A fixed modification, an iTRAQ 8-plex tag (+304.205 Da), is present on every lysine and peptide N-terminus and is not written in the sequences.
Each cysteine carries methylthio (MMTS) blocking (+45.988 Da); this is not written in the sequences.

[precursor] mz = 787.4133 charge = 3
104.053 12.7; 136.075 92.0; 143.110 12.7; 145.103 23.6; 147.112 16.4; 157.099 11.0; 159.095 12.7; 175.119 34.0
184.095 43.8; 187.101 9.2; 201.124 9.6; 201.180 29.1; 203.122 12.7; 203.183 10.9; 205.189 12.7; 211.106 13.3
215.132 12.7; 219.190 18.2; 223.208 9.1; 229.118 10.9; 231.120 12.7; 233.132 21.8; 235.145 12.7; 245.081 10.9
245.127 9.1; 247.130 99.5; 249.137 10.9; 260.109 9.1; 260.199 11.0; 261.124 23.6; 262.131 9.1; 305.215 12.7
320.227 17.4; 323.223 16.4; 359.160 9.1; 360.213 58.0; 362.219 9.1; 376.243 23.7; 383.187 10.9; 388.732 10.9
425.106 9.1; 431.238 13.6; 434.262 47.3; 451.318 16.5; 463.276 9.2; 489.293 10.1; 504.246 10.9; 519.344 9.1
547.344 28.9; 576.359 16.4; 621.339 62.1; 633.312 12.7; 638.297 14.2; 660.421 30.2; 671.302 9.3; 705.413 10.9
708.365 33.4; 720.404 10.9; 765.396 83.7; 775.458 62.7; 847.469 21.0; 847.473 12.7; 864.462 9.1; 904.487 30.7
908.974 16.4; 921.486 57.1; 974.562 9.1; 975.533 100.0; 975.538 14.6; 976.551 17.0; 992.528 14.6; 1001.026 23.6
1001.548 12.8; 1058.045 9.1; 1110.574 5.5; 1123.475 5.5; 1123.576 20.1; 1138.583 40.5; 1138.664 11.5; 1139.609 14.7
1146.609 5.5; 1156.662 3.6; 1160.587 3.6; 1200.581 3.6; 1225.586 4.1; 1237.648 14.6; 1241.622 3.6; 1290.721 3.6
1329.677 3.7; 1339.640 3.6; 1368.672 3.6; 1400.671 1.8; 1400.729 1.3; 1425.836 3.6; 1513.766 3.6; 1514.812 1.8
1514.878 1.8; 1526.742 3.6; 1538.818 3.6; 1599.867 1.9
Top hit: EILDEAYVMAGVGSPYVSR
Confidence: fairly confident, 90%
Competing matches: n/a
PTMs: only the fixed ones
Precursor error: +6.1 ppm
Bonds covered: 15 of 18
Protein match: Receptor tyrosine-protein kinase erbB-2 (ERBB2, P04626)
Location: 766-784
Taxon: Homo sapiens
Neutral mass: 2359.218 Da
Stretches of unproven order: P15-S18
Peak assignments: 104.053: M immonium; 136.075: Y immonium; 157.099: internal GV; 175.119: y1+; 201.124: internal LD-CO; 229.118: internal LD; 245.081: internal DE; 245.127: y2-NH3+; 260.109: internal MAG; 261.124: internal PY; 305.215: intact tag; 434.262: b1+; 519.344: a2+; 547.344: b2+; 621.339: y5+; 660.421: b3+; 708.365: y6+; 765.396: y7+; 775.458: b4+; 864.462: y8+; 904.487: b5+; 921.486: y9+; 975.533: b6+; 992.528: y10+; 1123.576: y11+; 1138.583: b7+; 1237.648: b8+; 1368.672: y13-NH3+

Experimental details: Organism of origin: Homo sapiens. Sample conditions: strain: Calu-3; material: cells. The digest was prepared with trypsin. The instrument in this experiment was TripleTOF 5600.